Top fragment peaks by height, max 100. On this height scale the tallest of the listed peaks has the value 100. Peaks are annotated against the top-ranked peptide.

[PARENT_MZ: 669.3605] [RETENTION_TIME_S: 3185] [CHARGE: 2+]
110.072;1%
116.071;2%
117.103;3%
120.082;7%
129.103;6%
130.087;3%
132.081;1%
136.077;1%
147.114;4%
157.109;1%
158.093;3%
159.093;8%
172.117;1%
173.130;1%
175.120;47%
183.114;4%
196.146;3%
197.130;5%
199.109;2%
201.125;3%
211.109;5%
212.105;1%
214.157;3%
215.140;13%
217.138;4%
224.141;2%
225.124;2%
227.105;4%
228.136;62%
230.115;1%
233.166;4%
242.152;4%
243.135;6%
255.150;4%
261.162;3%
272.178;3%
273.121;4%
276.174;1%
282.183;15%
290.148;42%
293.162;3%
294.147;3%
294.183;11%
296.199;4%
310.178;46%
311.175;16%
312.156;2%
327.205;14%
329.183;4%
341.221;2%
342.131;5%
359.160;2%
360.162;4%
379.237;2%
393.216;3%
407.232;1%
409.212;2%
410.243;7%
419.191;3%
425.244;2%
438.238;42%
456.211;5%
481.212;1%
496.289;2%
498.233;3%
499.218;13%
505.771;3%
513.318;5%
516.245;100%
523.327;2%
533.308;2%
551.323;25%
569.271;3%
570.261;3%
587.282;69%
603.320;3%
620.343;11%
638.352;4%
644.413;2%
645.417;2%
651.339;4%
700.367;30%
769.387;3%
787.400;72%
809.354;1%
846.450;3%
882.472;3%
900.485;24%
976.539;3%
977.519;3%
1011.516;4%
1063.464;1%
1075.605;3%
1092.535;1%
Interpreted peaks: 175.120: y1 +R, 290.148: y2 +D, 419.191: y3 +E, 516.245: y4 +P, 587.282: y5 +A, 700.367: y6 +L, 787.400: y7 +S, 900.485: y8 +L, 211.109: b2 +(pyro)-QV, 310.178: b3 +V, 438.238: b4 +Q, 551.323: b5 +L, 638.352: b6 +S, 157.109: y1-H2O, 158.093: y1-NH3, 273.121: y2-NH3, 498.233: y4-H2O, 499.218: y4-NH3, 569.271: y5-H2O, 570.261: y5-NH3, 769.387: y7-H2O, 882.472: y8-H2O, 1011.516: y9-NH3, 505.771: y9-H2O²⁺, 533.308: b5-H2O, 620.343: b6-H2O, 183.114: a2, 282.183: a3, 410.243: a4, 523.327: a5, 173.130: LS-CO internal, 199.109: PE-CO internal, 201.125: LS internal, 214.157: QL-CO internal, 227.105: PE internal, 228.136: VQ internal, 242.152: QL internal, 311.175: QLS-H2O internal, 327.205: VVQ internal, 329.183: QLS internal, 341.221: VQL internal, 342.131: PED internal
Likeliest peptide: (pyro)-QVVQLSLAPEDR
Probability: 99%
Elemental formula: C58H96N16O20; Calculated mass: 1336.6987 Da; Mass error: +5.8 ppm; Matched intensity: 81%; Backbone bonds with an ion: 10 of 11; Observed mass: 1336.706 Da; Order not fixed by the main ion series: Q1-V2

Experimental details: Species of origin: Homo sapiens. Ion dissociation was performed by HCD.